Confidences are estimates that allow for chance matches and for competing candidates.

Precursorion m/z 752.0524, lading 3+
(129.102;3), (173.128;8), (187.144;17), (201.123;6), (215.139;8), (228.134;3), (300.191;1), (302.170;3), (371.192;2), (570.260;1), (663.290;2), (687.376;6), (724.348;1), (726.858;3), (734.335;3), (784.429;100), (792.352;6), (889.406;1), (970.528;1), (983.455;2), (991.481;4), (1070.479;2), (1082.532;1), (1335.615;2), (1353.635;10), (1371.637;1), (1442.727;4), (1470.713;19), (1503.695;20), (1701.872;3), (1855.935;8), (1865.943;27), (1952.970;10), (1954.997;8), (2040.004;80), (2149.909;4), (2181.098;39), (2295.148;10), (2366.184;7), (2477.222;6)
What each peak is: 173.13 [internal-LS-CO] | 187.14 [a2] | 201.12 [internal-LS] | 215.14 [b2] | 228.13 [internal-AVG] | 302.17 [b3] | 371.19 [b4-H2O] | 687.38 [y7] | 726.86 [b15-H2O^2] | 784.43 [y8] | 970.53 [y10] | 1353.64 [b14-H2O] | 1371.64 [b14] | 1442.73 [a15] | 1470.71 [b15] | 1865.94 [y19] | 1952.97 [y20] | 2040.00 [y21]
Ranking:
#1 TLSSPSNRPSGEASVPPTSAVGR - 90%
PTMs: none | Formula: C93H156N30O35 | Mass error: +0.2 ppm | Intensity explained: 69% | Residues the ladder does not order: T1-L2, P5-A13, P17-R23

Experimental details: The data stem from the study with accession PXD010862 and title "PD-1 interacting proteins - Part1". Taxonomy: Mus musculus. Sample conditions: material: CD4+ effector T cells; extract: Strep-Tactin affinity purification of PD-1 complexes. Enzyme used for proteolysis: trypsin. Measurements were performed with Orbitrap Fusion Lumos as the instrument. The peak lists were processed by MaxQuant, which moves fragments of known charge to their 1+ m/z.